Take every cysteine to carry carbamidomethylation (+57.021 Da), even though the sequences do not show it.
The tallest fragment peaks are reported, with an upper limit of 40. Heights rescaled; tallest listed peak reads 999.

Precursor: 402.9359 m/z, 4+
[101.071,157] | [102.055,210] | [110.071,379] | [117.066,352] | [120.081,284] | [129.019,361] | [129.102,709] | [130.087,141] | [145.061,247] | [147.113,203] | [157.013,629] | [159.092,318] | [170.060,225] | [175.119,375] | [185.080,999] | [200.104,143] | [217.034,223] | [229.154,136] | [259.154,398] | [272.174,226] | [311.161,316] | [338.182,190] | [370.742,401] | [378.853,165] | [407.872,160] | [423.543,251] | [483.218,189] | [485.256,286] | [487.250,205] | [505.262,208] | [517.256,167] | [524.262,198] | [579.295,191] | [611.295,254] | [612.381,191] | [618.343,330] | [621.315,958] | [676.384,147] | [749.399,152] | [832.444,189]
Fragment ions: 102.055 = immonium E; 110.071 = immonium H; 117.066 = a2; 145.061 = b2; 159.092 = immonium W; 175.119 = y1; 311.161 = y4++; 338.182 = y2; 378.853 = y8+++; 485.256 = y7-CH4SO++; 517.256 = y7++; 524.262 = y3; 579.295 = y9-CH4SO++; 611.295 = y9++; 621.315 = y4; 832.444 = y6-CH4SO
Candidates:
1. GSNESTHM[+15.9949]KPWYR (firm, 99%)
PTMs: oxidation on M8
Matched intensity: 40%
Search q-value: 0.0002
Source protein: Inner membrane assembly complex subunit 17 (INA17, Q02888)
Protein positions: 166-178
Taxon: Saccharomyces cerevisiae

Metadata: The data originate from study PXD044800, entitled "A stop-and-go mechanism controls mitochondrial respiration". Sample organism: Saccharomyces cerevisiae. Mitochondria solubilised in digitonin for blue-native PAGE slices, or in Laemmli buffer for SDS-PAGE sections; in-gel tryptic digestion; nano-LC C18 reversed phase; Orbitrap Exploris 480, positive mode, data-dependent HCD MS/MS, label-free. Proteins were proteolysed with trypsin. Source instrument: Orbitrap Exploris 480.